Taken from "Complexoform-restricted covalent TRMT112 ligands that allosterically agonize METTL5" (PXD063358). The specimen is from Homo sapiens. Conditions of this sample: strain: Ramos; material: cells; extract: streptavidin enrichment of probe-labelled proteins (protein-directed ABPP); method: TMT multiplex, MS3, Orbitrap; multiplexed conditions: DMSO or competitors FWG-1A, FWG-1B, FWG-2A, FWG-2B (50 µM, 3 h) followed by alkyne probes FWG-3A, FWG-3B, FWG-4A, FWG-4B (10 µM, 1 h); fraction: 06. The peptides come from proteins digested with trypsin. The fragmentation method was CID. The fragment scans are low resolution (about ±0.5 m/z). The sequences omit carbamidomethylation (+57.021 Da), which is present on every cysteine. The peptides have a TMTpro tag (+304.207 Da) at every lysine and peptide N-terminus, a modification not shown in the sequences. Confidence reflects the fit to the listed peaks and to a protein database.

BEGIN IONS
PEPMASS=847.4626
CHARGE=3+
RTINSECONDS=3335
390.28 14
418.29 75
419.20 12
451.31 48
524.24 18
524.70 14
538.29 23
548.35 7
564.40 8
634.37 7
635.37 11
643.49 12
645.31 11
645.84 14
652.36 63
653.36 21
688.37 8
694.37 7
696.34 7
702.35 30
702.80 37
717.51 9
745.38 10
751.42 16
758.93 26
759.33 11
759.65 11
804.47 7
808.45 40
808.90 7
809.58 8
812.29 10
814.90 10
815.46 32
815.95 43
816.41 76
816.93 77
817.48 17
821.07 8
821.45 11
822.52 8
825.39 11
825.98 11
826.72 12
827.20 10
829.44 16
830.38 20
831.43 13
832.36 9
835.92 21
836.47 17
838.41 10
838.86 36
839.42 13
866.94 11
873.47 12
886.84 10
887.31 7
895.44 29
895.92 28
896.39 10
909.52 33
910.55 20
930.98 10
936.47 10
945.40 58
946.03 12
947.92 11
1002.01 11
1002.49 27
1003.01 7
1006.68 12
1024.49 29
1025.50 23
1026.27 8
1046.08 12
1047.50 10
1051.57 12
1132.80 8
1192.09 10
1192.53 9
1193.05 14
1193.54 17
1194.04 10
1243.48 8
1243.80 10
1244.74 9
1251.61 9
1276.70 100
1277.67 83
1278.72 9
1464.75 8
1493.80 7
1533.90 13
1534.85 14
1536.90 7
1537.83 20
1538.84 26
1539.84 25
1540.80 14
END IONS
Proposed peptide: RPTVSSDLENIDTGVNSK [confident, 99%]
Modified residues: only the fixed ones | Chemical formula: C95[13C]14H184N26[15N]4O38 | Error: -3.1 ppm | Cleavages seen: 10 of 17 | Protein: G2/mitotic-specific cyclin-B2 (CCNB2, O95067) | Protein positions: 6-23 | Taxon: Homo sapiens | Order not shown by the fragments: R1-D7, L8-E9
Labelled peaks:
mz,ion
451.31,y1 +K
538.29,y2 +S
652.36,y3 +N
751.42,y4 +V
808.45,y5 +G
909.52,y6 +T
1024.49,y7 +D
1251.61,y9 +NI
1493.80,y11 +LE
1047.50,b7
524.24,b7++
645.84,b9++ +LE
702.80,b10++ +N
758.93,b11++ +I
816.93,b12++ +D
866.94,b13++ +T
895.44,b14++ +G
945.40,b15++ +V
1002.49,b16++ +N
634.37,y3-H2O
635.37,y3-NH3
653.36,y3 iso1
910.55,y6 iso1
1025.50,y7 iso1